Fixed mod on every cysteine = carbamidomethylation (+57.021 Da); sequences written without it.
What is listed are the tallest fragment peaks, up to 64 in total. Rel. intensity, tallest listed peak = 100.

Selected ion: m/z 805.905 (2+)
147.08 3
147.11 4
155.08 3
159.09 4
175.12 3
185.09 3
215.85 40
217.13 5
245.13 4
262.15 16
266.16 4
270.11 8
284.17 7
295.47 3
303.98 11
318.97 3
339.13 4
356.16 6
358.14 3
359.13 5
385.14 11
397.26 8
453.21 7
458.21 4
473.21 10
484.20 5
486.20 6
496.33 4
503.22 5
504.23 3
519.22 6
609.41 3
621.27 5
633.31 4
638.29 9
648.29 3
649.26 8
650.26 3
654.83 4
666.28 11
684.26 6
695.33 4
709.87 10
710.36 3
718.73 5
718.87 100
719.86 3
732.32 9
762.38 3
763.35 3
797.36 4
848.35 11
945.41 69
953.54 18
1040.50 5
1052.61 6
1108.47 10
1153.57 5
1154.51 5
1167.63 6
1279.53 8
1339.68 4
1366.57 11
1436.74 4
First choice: SSPGDDVSEQLVIHK (confidence 0.99)
Modified residues: none; Bond coverage: 11 of 14; Protein: Ankyrin 2 (ANK2, A0AAA9T728); Organism: Bos taurus; Observed mass: 1609.795 Da; Stretches of unproven order: G4-D5, S8-Q10
Peak identities:
ion	m/z
a2	147.08
y1	147.11
y2-H2O	266.16
PGD internal	270.11
y2	284.17
PGDD internal	385.14
y3	397.26
PGDDV internal	484.20
y4	496.33
y5	609.41
y13-H2O++	709.87
y13-NH3++	710.36
y13++	718.87
y14++	762.38
y8	953.54
y9	1052.61
y10	1167.63
y12	1339.68
y13	1436.74
Likely interfering peptide: FPSGNYPPCVDDSR (2+, m/z 805.85): y1 175.12, b2 245.13, y2 262.15, b6 666.28, y7 848.35, y8 945.41, y9 1108.47, y11 1279.53, y12 1366.57

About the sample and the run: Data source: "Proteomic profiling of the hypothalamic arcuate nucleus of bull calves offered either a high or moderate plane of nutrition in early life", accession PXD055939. The specimen is from Bos taurus. Proteins were proteolysed with trypsin. Instrument: Q Exactive HF (fragmentation by HCD).